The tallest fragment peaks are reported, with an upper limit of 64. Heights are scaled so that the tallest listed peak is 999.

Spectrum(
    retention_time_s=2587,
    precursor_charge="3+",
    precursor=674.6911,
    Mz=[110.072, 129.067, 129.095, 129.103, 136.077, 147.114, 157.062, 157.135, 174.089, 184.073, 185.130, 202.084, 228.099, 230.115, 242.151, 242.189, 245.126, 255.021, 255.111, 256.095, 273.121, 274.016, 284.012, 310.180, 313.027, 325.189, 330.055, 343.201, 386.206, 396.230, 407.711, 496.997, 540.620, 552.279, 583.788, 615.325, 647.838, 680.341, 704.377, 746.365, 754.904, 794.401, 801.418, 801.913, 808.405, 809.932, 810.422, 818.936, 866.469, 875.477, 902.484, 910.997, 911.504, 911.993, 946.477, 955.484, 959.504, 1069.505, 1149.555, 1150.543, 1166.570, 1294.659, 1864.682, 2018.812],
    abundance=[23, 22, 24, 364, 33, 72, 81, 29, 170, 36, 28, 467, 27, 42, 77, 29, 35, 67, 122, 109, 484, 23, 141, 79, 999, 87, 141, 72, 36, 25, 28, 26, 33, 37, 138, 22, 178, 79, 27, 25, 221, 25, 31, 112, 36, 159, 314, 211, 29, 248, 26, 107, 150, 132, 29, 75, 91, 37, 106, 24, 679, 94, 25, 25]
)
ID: NSALQTLKPNFQQNQYK
Reliability: 99%
Next best: n/a
Modifications: none | Monoisotopic mass: 2021.0330 Da | Matched intensity: 71% | Species: Homo sapiens | Observed mass: 2021.051 Da
Peak assignments:
129.103,y1-H2O
136.077,immonium Y
147.114,y1
157.135,internal-AL-CO
174.089,a2
184.073,b2-H2O
185.130,internal-AL
202.084,b2
230.115,internal-QT
242.151,internal-LQ
242.189,internal-LK
245.126,a3
255.111,b3-H2O
256.095,b3-NH3
273.121,b3
310.180,y2
325.189,internal-LQT-H2O
343.201,internal-LQT
386.206,b4
552.279,y4
583.788,y9^2+
647.838,y10^2+
680.341,y5
704.377,y11^2+
754.904,y12^2+
808.405,y6
809.932,y13-H2O^2+
810.422,y13-NH3^2+
818.936,y13^2+
866.469,y14-H2O^2+
875.477,y14^2+
902.484,y15-NH3^2+
910.997,y15^2+
911.504,y15^2+ isotope
955.484,y7
1069.505,y8
1149.555,y9-NH3
1166.570,y9
1294.659,y10

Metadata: Species: Homo sapiens. enzyme=trypsin. The data were collected using HCD fragmentation.